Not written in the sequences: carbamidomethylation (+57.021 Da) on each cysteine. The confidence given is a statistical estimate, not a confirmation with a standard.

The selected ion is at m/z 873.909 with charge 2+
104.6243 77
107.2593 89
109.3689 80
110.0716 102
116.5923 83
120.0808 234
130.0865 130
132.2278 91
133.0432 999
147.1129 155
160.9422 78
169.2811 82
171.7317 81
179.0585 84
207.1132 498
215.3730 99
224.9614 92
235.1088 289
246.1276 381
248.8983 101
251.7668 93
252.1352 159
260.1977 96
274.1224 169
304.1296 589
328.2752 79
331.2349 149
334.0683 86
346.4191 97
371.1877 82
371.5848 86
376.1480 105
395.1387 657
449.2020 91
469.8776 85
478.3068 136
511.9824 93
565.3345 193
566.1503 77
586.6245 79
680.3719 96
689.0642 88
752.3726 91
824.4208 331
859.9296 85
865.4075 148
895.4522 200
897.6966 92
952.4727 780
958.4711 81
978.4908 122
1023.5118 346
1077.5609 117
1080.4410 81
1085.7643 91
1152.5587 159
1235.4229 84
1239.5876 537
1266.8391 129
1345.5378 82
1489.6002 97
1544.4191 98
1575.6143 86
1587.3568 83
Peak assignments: 147.11 y1 +K; 260.20 y2 +L; 331.23 y3 +A; 478.31 y4 +F; 565.33 y5 +S; 680.37 y6 +D; 824.42 y8 +GS; 895.45 y9 +A; 952.47 y10 +G; 1023.51 y11 +A; 1152.56 y12 +E; 1239.59 y13 +S; 235.11 b2 +SF; 395.14 b3 +C; 130.09 y1-NH3; 207.11 a2; 246.13 int CL-CO; 274.12 int CL; 120.08 Imm-F; 133.04 Imm-C(cam)
Sequence: SFCLSEAGAGSDSFALK
Estimated confidence: very high, 99%
Modifications: only the fixed ones | Molecular formula: C75H115N19O27S | Share of listed intensity explained: 59% | Bond coverage: 14 of 16 | From protein: Short/branched chain specific acyl-CoA dehydrogenase, mitochondrial (ACADSB, P45954) | Residues: 173-189 | Protein's organism: Homo sapiens | Neutral mass: 1745.803 Da | Residues the ladder does not order: S1-F2, G10-S11

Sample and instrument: Sample organism: Homo sapiens. Recorded for this sample: clinical group: histologically normal; time: adult; material: kidney; extract: basic reversed-phase peptide fractionation; method: basic reversed-phase fractionation, LTQ Orbitrap Velos; fraction: 24. The data were collected using HCD fragmentation.